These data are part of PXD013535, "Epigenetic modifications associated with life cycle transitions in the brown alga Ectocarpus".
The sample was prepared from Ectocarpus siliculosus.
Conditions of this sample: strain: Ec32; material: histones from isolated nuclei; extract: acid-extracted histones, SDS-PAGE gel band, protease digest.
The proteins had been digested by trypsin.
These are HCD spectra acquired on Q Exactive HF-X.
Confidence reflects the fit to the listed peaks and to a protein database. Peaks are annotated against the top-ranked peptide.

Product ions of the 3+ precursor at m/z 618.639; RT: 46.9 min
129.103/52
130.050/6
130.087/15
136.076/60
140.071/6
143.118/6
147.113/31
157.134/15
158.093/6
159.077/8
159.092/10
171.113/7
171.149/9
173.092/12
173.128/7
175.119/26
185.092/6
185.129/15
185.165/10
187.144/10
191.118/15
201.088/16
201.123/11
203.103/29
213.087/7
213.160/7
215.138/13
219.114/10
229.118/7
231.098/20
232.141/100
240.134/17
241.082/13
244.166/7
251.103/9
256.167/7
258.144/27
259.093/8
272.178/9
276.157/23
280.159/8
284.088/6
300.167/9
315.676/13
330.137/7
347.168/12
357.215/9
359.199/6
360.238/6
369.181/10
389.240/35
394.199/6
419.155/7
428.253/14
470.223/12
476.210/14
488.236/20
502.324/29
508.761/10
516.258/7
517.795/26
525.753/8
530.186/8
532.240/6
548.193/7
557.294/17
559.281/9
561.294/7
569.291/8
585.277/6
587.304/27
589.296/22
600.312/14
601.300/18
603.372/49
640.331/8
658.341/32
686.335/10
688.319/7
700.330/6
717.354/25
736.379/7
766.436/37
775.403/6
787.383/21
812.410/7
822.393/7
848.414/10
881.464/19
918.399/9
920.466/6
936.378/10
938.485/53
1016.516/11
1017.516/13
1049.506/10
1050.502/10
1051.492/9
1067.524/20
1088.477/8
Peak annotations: 129.10 is y1-H2O+, 130.09 is y1-NH3+, 136.08 is Y immonium, 143.12 is internal-VA-CO, 147.11 is y1+, 171.11 is internal-VA, 173.09 is internal-AE-CO, 187.14 is internal-TL-CO, 201.09 is internal-AE, 201.12 is internal-EV-CO, 203.10 is a2+, 213.09 is b2-H2O+, 215.14 is internal-TL, 229.12 is internal-EV, 231.10 is b2+, 241.08 is internal-EE-H2O, 258.14 is y2-H2O+, 259.09 is internal-EE, 276.16 is y2+, 357.22 is internal-KEV, 389.24 is y3+, 394.20 is b7++, 428.25 is internal-KEVA, 470.22 is b4-H2O+, 488.24 is b4+, 502.32 is y4+, 525.75 is y9-NH3++, 569.29 is b5-H2O+, 587.30 is b5+, 603.37 is y5+, 640.33 is b6-H2O+, 658.34 is b6+, 766.44 is y6+, 787.38 is b7+, 812.41 is y14++, 881.46 is y7+, 920.47 is y8-H2O+, 938.49 is y8+, 1050.50 is y9-NH3+, 1067.52 is y9+, 1088.48 is b10+
Proposed peptide: TEKEVAEEGDYTLLEK
Confidence: confident
Modified residues: none
Formula: C80H128N18O32
Calculated monoisotopic mass: 1852.8942 Da
Intensity explained: 54%
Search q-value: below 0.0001
From protein: RxLR effector protein (Esi_0022_0100, D8LIG5)
Position in protein: 77-92
Protein's organism: Ectocarpus siliculosus
Residues the ladder does not order: T1-E2, K3-E4